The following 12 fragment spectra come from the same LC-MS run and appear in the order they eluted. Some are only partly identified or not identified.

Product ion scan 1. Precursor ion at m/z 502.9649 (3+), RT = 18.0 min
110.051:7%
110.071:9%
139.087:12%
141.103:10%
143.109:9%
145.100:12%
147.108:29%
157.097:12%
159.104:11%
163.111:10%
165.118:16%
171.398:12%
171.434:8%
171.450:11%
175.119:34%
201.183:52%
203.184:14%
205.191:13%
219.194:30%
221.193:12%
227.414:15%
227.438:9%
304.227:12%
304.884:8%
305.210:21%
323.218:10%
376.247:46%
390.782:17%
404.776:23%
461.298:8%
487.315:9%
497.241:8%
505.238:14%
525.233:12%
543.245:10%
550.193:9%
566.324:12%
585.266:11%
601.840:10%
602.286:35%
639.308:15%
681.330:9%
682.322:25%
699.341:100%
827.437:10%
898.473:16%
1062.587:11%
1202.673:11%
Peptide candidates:
  (itraq8)-AK(itraq8)PPSGGER [85%]
Modifications: an iTRAQ 8-plex tag on the N-terminus and an iTRAQ 8-plex tag on K2; Chemical formula: C51[13C]14H111N19[15N]2O19; Explained intensity: 40%; Residues the ladder does not order: S5-E8
Interpreted peaks: 175.12 y1 | 305.21 intact tag | 376.25 b1 | 404.78 b2(2+) | 505.24 y5 | 566.32 y8(2+) | 585.27 y6-NH3 | 602.29 y6 | 681.33 y7-H2O | 682.32 y7-NH3 | 699.34 y7

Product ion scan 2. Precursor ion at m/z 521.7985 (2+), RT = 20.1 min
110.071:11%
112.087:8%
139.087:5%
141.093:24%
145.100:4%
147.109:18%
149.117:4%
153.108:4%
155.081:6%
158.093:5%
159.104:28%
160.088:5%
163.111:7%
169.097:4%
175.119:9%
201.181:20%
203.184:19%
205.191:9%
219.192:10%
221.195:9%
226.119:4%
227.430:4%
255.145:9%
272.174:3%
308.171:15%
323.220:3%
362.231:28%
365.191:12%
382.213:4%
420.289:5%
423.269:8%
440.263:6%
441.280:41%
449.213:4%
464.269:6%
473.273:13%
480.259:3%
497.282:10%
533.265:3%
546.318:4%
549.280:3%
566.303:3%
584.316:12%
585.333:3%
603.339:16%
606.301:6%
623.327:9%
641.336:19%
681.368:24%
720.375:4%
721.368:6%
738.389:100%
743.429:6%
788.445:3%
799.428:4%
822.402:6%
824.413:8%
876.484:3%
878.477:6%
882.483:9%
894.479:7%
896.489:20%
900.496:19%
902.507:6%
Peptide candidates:
  (itraq8)-GPSGPARP [90%]
Modifications: an iTRAQ 8-plex tag on the N-terminus; Chemical formula: C38[13C]7H75N14[15N]O13; Explained intensity: 26%; Residues the ladder does not order: P5-A6
Interpreted peaks: 112.09 Imm-R-NH3 | 226.12 internal-GPA | 255.15 y2-NH3 | 272.17 y2 | 362.23 b1 | 440.26 y4 | 441.28 b2-H2O | 464.27 b7(2+) | 480.26 y5-NH3 | 497.28 y5 | 546.32 b3 | 566.30 y6-H2O | 584.32 y6 | 585.33 b4-H2O | 603.34 b4 | 681.37 y7

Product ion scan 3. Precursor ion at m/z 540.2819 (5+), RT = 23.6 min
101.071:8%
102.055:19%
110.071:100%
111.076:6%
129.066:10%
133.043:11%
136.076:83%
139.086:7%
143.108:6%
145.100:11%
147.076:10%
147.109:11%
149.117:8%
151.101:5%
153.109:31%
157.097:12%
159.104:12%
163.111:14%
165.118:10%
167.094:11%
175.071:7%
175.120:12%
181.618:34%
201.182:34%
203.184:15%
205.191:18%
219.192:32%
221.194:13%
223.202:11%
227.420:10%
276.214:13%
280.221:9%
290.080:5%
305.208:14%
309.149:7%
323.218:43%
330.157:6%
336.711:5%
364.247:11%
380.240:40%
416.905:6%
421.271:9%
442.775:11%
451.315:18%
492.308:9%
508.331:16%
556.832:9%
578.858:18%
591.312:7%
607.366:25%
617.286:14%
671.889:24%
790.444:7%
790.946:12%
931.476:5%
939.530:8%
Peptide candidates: none found

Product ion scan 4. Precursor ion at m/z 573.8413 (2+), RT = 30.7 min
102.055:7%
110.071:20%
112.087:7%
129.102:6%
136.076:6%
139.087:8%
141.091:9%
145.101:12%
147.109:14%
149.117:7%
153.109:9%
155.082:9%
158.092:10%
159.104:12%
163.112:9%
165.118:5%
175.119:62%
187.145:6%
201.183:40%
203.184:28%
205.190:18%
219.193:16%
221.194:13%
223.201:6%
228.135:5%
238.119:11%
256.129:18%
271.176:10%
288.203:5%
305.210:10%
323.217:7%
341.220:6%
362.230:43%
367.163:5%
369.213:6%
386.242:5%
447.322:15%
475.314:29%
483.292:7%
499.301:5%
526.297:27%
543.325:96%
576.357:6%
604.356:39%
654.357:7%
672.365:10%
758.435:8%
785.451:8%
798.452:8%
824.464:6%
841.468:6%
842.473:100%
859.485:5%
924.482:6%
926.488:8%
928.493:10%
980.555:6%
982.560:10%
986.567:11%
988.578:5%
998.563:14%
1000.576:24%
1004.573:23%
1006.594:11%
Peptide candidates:
  (itraq8)-GIEPGTLR [90%]
Modifications: an iTRAQ 8-plex tag on the N-terminus; Chemical formula: C43[13C]7H87N14[15N]O15; Explained intensity: 45%; Residues the ladder does not order: P4-G5
Interpreted peaks: 102.06 Imm-E | 112.09 Imm-R-NH3 | 158.09 y1-NH3 | 175.12 y1 | 238.12 internal-PGT-H2O | 256.13 internal-PGT | 271.18 y2-NH3 | 288.20 y2 | 305.21 intact tag | 362.23 b1 | 369.21 internal-PGTL | 447.32 a2 | 475.31 b2 | 526.30 y5-NH3 | 543.33 y5 | 604.36 b3 | 654.36 y6-H2O | 672.37 y6 | 758.44 b5 | 785.45 y7 | 841.47 b6-H2O | 859.49 b6

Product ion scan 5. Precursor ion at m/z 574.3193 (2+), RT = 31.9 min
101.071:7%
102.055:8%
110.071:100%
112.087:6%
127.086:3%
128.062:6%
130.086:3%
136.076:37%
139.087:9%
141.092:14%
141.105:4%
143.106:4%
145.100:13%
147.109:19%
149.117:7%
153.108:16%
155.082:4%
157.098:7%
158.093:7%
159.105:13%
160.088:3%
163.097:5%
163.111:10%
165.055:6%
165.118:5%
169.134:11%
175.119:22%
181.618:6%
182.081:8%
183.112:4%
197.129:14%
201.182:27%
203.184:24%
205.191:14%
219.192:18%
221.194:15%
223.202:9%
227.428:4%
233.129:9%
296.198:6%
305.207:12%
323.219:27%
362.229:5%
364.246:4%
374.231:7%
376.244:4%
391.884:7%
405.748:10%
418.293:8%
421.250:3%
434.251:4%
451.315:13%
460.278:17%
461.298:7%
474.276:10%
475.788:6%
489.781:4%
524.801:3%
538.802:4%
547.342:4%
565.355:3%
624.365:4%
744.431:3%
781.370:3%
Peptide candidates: unidentified

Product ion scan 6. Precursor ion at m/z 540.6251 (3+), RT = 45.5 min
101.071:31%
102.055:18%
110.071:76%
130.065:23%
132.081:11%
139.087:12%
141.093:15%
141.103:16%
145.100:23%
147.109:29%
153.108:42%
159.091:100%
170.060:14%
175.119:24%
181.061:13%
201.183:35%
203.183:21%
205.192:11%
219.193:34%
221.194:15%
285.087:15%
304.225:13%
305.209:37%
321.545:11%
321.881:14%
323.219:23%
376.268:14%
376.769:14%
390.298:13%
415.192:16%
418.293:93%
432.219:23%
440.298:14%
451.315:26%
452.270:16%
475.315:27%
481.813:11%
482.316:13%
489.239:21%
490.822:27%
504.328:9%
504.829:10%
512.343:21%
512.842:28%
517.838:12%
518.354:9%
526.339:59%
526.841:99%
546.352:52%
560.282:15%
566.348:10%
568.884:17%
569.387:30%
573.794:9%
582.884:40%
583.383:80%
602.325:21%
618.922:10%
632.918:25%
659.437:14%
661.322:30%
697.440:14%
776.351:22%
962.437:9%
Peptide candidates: unidentified

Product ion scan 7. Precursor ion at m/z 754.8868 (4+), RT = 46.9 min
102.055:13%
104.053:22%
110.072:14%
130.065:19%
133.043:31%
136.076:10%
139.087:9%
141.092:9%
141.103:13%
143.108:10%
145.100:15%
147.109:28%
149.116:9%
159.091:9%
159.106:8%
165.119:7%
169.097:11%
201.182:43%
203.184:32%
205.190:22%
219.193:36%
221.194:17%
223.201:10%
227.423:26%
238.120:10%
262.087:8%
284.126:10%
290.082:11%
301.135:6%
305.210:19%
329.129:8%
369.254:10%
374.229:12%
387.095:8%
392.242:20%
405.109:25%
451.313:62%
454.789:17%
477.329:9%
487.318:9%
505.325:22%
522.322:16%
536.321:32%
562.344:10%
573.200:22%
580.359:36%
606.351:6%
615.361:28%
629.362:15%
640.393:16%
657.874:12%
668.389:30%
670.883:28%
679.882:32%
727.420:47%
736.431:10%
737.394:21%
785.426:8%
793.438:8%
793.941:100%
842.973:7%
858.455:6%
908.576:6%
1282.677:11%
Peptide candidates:
  (itraq8)-K(itraq8)GNYWTLDPAC(cam)EDMFEK(itraq8) [99%]
Modifications: an iTRAQ 8-plex tag on the N-terminus, an iTRAQ 8-plex tag on K1, carbamidomethylation on C11 and an iTRAQ 8-plex tag on K17; Chemical formula: C114[13C]21H206N31[15N]3O39S2; Explained intensity: 44%; Residues the ladder does not order: G2-N3, P9-D13
Interpreted peaks: 102.06 Imm-E | 104.05 Imm-M | 133.04 Imm-C(cam) | 136.08 Imm-Y | 159.09 Imm-W | 305.21 intact tag | 369.25 b1(2+) | 451.31 y1 | 454.79 b3(2+) | 536.32 b4(2+) | 562.34 y2-H2O | 580.36 y2 | 629.36 b5(2+) | 670.88 b6-H2O(2+) | 679.88 b6(2+) | 727.42 y3 | 736.43 b7(2+) | 785.43 b8-NH3(2+) | 793.94 b8(2+) | 858.46 y4 | 908.58 b3

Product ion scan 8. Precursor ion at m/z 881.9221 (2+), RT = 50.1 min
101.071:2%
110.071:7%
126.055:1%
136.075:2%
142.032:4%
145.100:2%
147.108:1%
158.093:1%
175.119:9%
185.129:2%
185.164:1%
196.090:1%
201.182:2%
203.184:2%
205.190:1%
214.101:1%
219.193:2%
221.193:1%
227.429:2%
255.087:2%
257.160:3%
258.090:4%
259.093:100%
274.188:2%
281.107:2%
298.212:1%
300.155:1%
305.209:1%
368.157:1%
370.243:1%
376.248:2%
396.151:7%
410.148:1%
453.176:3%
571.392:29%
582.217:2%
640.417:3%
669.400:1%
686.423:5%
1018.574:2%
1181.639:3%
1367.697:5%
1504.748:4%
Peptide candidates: not identified

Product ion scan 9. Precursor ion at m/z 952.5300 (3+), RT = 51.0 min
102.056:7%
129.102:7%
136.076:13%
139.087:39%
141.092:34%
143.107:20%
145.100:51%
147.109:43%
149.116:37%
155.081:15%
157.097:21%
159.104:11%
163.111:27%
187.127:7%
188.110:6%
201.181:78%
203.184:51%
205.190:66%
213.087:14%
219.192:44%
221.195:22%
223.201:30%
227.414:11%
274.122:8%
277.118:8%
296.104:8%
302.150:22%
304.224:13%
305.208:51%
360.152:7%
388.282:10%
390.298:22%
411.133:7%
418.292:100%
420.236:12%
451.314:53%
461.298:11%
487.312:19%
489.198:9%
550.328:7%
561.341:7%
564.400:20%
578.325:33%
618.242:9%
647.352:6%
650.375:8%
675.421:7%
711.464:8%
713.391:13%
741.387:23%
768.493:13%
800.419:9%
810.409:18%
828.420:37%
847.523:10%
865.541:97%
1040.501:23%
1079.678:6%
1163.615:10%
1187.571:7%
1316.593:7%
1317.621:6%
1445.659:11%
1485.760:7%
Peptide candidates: none found

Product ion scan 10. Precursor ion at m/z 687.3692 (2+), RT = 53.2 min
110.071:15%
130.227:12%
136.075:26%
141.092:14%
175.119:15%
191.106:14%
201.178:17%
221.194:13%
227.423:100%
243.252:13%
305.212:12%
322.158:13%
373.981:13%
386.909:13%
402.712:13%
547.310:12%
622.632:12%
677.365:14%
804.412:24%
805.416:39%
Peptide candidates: not identified

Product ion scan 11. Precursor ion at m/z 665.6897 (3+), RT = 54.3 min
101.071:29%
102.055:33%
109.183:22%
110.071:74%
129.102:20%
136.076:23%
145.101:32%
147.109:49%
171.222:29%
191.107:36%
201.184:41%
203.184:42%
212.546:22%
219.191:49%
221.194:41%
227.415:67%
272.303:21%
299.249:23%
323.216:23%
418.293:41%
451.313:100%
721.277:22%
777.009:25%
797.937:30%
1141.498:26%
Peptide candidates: no confident match

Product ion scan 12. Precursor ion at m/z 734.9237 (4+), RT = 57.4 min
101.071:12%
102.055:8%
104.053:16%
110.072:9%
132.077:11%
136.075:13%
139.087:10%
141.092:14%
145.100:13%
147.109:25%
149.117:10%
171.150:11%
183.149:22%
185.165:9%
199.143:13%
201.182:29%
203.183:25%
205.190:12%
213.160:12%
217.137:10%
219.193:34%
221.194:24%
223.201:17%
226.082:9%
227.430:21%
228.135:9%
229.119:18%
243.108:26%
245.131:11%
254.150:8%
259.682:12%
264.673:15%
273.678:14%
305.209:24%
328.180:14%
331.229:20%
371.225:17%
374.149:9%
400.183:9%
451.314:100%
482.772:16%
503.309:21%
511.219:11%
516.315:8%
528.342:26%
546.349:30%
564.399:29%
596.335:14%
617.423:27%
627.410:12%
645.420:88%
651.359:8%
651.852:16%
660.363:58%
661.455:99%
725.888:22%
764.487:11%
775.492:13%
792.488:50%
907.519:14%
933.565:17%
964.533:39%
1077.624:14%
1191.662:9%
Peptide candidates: not identified

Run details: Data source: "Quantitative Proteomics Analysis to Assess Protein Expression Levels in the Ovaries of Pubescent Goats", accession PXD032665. organism=Capra hircus. Sample conditions: strain: Anhui white goat; material: ovary; itraq mix: prepubertal and pubertal ovaries. The proteins underwent trypsin digestion. The mass spectrometer used for acquisition was Q Exactive HF.